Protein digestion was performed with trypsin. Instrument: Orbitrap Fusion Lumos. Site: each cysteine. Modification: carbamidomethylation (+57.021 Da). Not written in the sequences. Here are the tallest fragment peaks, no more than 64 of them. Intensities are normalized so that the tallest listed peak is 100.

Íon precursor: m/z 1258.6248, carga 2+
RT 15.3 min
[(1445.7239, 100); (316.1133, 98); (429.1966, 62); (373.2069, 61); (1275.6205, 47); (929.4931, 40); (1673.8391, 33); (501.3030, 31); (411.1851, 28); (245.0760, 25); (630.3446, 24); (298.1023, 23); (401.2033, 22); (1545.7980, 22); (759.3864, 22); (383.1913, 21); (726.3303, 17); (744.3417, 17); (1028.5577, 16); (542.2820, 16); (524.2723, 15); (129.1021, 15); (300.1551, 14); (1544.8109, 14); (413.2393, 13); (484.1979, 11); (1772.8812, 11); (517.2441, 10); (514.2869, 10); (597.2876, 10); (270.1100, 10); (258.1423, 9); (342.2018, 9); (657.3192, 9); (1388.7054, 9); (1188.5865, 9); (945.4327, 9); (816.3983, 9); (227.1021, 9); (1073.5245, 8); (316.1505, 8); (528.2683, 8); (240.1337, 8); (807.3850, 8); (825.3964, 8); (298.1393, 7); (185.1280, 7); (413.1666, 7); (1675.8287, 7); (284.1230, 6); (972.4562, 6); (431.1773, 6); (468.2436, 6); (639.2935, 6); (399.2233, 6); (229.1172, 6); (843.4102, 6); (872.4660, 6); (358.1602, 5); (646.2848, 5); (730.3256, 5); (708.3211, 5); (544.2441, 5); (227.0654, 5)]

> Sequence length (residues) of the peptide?
The peptide has 23 residues.

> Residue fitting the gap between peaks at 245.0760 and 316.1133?
With a residue mass of 71.0371, alanine (A) matches the gap of 71.0373.

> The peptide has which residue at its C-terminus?
That is lysine (K).

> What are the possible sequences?
EDALLDSVEVGLSCVGLEEKPEK (secure)

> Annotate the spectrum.
| m/z | ion |
|---|---|
| 373.21 | y3 +PEK |
| 501.30 | y4 +K |
| 630.34 | y5 +E |
| 759.39 | y6 +E |
| 872.47 | y7 +L |
| 929.49 | y8 +G |
| 1028.56 | y9 +V |
| 1188.59 | y10 +C |
| 1275.62 | y11 +S |
| 1388.71 | y12 +L |
| 1445.72 | y13 +G |
| 1544.81 | y14 +V |
| 1673.84 | y15 +E |
| 245.08 | b2 +ED |
| 316.11 | b3 +A |
| 429.20 | b4 +L |
| 542.28 | b5 +L |
| 744.34 | b7 +DS |
| 843.41 | b8 +V |
| 972.46 | b9 +E |
| 129.10 | y1-H2O |
| 258.14 | y2-H2O |
| 227.07 | b2-H2O |
| 298.10 | b3-H2O |
| 411.19 | b4-H2O |
| 524.27 | b5-H2O |
| 639.29 | b6-H2O |
| 726.33 | b7-H2O |
| 825.40 | b8-H2O |
| 401.20 | a4 |
| 514.29 | a5 |
| 185.13 | int AL |
| 227.10 | int PE |
| 229.12 | int LD |
| 298.14 | int LDS-H2O |
| 300.16 | int DAL |
| 316.15 | int LDS |
| 342.20 | int LLD |
| 399.22 | int EVGL |
| 413.24 | int DALL |
| 431.18 | int DSVE |

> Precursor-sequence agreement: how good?
The expected m/z is 1258.6255, making the error -0.5 ppm.

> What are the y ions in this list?
y3, y4, y5, y6, y7, y8, y9, y10, y11, y12, y13, y14 and y15.

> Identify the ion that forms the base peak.
mz=1445.7239; ion=y13; description=the last 13 residues (GLSCVGLEEKPEK), charge 1+